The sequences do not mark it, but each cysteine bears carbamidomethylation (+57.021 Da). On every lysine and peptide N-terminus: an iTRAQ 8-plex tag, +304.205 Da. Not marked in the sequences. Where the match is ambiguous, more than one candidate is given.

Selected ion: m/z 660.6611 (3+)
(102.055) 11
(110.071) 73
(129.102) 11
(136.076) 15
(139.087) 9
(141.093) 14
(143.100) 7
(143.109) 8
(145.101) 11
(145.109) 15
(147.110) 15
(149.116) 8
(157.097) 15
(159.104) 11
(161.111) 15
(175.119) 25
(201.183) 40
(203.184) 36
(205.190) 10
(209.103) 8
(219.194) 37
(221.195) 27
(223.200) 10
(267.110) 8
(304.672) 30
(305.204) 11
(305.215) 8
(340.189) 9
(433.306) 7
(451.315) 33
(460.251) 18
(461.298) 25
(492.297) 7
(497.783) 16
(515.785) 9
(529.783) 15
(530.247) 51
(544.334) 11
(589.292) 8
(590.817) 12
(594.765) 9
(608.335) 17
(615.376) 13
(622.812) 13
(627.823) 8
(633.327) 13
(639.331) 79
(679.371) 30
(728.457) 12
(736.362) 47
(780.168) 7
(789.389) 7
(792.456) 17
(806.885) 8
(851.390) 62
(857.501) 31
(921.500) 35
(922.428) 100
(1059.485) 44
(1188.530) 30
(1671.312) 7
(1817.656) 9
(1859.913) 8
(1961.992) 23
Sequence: GVM(+15.99)AIEHADFEGVER (0.99)
PTMs: oxidation on M3; Molecular formula: C78[13C]7H134N23[15N]O28S; Calculated monoisotopic mass: 1978.9725 Da; Error: -5.6 ppm; Matched intensity: 63%; Observed mass: 1978.961 Da; Stretches of unproven order: G1-V2, V13-E14
Labelled peaks: 175.119 (y1), 460.251 (y4), 589.292 (y5), 736.362 (y6), 851.390 (y7), 922.428 (y8), 1059.485 (y9), 530.247 (y9++), 1188.530 (y10), 594.765 (y10++), 461.298 (b2), 608.335 (b3), 679.371 (b4), 792.456 (b5), 921.500 (b6), 529.783 (b7++), 622.812 (b9++), 789.389 (b12++), 544.334 (b3-CH4SO), 615.376 (b4-CH4SO), 728.457 (b5-CH4SO), 857.501 (b6-CH4SO), 433.306 (a2), 639.331 (precursor-CH4SO+++), 129.102 (GV-CO internal), 157.097 (GV internal), 209.103 (HA internal), 267.110 (EH internal), 102.055 (imm(E)), 110.071 (imm(H)), 305.215 (whole tag)

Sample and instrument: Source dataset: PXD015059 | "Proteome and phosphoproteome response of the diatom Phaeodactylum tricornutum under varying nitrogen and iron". The analysed material came from Phaeodactylum tricornutum. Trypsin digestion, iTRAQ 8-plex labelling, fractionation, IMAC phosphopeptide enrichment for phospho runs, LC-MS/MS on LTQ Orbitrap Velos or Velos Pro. The sample: material: cells; fraction: fraction 1. The mass spectrometer used for acquisition was LTQ Orbitrap Velos.